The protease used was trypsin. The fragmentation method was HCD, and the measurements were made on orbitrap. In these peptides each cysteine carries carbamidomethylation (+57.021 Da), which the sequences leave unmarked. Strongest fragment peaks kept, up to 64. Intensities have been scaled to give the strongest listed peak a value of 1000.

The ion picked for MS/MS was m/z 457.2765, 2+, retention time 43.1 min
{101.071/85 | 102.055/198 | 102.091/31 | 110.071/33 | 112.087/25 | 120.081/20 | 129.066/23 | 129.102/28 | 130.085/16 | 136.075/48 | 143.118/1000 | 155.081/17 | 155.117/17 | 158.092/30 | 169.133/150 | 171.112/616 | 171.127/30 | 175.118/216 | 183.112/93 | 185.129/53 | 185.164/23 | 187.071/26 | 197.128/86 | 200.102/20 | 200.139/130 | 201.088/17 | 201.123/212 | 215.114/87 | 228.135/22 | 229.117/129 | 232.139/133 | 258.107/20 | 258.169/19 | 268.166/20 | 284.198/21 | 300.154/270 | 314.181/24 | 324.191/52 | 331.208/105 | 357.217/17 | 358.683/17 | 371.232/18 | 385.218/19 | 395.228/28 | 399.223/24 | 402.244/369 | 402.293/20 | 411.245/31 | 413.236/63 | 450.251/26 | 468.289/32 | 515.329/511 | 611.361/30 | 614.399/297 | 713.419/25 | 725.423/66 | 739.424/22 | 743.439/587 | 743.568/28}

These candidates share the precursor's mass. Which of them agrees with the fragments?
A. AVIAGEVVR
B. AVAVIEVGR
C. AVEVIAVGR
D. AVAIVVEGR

C = AVEVIAVGR. Per candidate, the matched b and y ions number 5 for A, 6 for B, 11 for C and 5 for D.

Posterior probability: 0.99
Explained peaks:
immonium E	102.055
immonium R-17	112.087
a2	143.118
y1-17	158.092
b2	171.112
y1	175.118
internal IA	185.129
internal VE-28	201.123
y2-17	215.114
internal AVG	228.135
internal VE	229.117
y2	232.139
y5(2+)	258.169
internal VIA	284.198
b3	300.154
y3-17	314.181
y3	331.208
y4-17	385.218
b4	399.223
y4	402.244
internal EVIA	413.236
y5	515.329
y6	614.399
y7-18	725.423
y7	743.439